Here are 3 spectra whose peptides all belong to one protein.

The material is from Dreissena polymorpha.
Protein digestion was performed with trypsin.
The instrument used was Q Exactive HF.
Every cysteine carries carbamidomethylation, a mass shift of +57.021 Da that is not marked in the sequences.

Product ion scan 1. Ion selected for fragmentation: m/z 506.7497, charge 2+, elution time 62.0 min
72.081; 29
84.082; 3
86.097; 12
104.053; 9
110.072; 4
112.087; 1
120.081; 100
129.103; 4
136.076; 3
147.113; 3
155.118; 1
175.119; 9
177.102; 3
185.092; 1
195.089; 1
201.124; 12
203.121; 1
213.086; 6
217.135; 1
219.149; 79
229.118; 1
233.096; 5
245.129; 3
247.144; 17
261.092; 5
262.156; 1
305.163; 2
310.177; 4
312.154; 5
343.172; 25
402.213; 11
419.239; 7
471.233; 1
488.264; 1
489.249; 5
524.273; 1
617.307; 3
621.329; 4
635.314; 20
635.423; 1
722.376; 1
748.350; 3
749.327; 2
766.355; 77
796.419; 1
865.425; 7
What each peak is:
| m/z | ion |
|---|---|
| 120.081 | immonium F |
| 219.149 | a(2) |
| 766.355 | y(6) |
| 72.081 | immonium V |
| 635.314 | y(5) |
| 247.144 | b(2) |
| 402.213 | y(3)-17 |
| 104.053 | immonium M |
| 175.119 | y(1) |
| 419.239 | y(3) |
| 865.425 | y(7) |
| 489.249 | y(4)-17 |
| 261.092 | int ME |
| 233.096 | int ME-28 |
| 245.129 | y(4)-17(2+) |
| 617.307 | y(5)-18 |
| 748.350 | y(6)-18 |
| 749.327 | y(6)-17 |
| 305.163 | y(2)-17 |
| 185.092 | int SP |
| 488.264 | y(4)-18 |
| 112.087 | immonium R-17 |
Candidate: FVMESPFR
Certainty: 0.99
Runners-up: nothing close

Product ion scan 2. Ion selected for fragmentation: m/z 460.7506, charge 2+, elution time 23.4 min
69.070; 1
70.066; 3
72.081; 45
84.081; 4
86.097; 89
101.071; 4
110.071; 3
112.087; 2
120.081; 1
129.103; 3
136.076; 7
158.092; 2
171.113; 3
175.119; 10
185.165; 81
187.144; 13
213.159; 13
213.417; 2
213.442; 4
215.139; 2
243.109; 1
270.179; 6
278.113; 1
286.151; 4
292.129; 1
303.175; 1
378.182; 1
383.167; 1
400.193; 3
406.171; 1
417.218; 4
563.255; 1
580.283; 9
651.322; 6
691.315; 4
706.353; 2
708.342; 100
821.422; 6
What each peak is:
| m/z | ion |
|---|---|
| 708.342 | y(6) |
| 86.097 | immonium L/I |
| 185.165 | a(2) |
| 72.081 | immonium V |
| 213.159 | b(2) |
| 175.119 | y(1) |
| 580.283 | y(4) |
| 136.076 | immonium Y |
| 821.422 | y(7) |
| 651.322 | y(5) |
| 270.179 | b(3) |
| 691.315 | y(6)-17 |
| 417.218 | y(3) |
| 286.151 | y(2)-17 |
| 101.071 | immonium Q |
| 171.113 | int IG |
| 400.193 | y(3)-17 |
| 112.087 | immonium R-17 |
| 158.092 | y(1)-17 |
| 292.129 | int GAY |
| 278.113 | int YN |
| 303.175 | y(2) |
| 406.171 | int YNQ |
| 243.109 | int NQ |
| 563.255 | y(4)-17 |
Candidate: VIGAYNQR
Certainty: 0.99
Runners-up: nothing close

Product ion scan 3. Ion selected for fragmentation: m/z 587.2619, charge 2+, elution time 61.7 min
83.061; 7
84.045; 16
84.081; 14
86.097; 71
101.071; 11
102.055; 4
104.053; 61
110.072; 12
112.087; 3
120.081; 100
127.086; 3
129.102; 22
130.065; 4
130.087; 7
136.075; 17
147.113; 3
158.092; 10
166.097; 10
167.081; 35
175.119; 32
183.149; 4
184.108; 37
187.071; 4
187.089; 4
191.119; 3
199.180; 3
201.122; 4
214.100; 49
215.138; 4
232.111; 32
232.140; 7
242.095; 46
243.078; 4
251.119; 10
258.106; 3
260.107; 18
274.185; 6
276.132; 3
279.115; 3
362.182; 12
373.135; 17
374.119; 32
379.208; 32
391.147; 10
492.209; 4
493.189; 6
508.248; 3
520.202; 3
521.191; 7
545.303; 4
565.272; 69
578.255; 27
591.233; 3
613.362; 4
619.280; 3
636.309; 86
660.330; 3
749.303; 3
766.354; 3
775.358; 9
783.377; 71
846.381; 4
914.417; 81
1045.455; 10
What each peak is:
| m/z | ion |
|---|---|
| 120.081 | immonium F |
| 636.309 | y(6) |
| 914.417 | y(8) |
| 783.377 | y(7) |
| 565.272 | y(5) |
| 104.053 | immonium M |
| 242.095 | b(2)-18 |
| 175.119 | y(1) |
| 232.111 | a(2) |
| 379.208 | y(3) |
| 374.119 | b(3)-17 |
| 578.255 | precursor-18(2+) |
| 260.107 | b(2) |
| 373.135 | b(3)-18 |
| 84.045 | immonium E-18 |
| 362.182 | y(3)-17 |
| 101.071 | a(1) |
| 251.119 | int MF-28 |
| 391.147 | b(3) |
| 158.092 | y(1)-17 |
| 1045.455 | y(9) |
| 232.140 | y(2) |
| 521.191 | b(4)-17 |
| 243.078 | b(2)-17 |
| 187.071 | int GE |
| 102.055 | immonium E |
| 619.280 | y(6)-17 |
| 276.132 | int FAG |
| 508.248 | y(4) |
| 520.202 | b(4)-18 |
| 279.115 | int MF |
| 766.354 | y(7)-17 |
| 258.106 | int AGE |
| 112.087 | immonium R-17 |
Candidate: QMMFAGEFGR
Certainty: 0.99
Runners-up: nothing close

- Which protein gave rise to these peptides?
  Uncharacterized protein (DPMN_105037, A0A9D4HGB3).

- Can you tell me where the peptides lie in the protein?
  QMMFAGEFGR (56-65), VIGAYNQR (115-122), FVMESPFR (845-852).

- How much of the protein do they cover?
  26 of 857 residues covered (3%).